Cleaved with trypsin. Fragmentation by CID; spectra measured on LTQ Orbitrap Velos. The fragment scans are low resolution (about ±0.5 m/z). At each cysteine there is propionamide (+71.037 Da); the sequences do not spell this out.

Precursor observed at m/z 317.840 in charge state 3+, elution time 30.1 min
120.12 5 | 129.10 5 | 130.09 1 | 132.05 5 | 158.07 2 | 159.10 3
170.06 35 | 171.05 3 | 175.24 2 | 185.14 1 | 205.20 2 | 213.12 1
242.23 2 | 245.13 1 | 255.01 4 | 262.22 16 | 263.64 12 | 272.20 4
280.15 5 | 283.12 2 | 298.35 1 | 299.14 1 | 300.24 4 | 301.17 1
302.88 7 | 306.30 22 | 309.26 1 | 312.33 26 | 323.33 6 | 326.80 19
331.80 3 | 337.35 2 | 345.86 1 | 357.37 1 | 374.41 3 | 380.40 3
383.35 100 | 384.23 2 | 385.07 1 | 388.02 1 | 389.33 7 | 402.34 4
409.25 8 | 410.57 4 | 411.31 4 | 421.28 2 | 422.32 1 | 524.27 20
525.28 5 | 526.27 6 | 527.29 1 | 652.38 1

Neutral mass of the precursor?
950.498 Da, from (m/z − 1.00728) × 3.

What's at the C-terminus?
R = arginine.

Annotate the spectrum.
m/z 120.12: imm(F)
m/z 175.24: y1
m/z 262.22: y2
m/z 263.64: b4-NH3²⁺ or b4-H2O²⁺
m/z 300.24: b2
m/z 326.80: y5²⁺
m/z 383.35: y6²⁺
m/z 389.33: b6²⁺
m/z 409.25: y3
m/z 411.31: b3-NH3
m/z 524.27: y4

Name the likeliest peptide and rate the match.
{"WIKDFSR": "99%"}

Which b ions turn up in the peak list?
b2 and b6.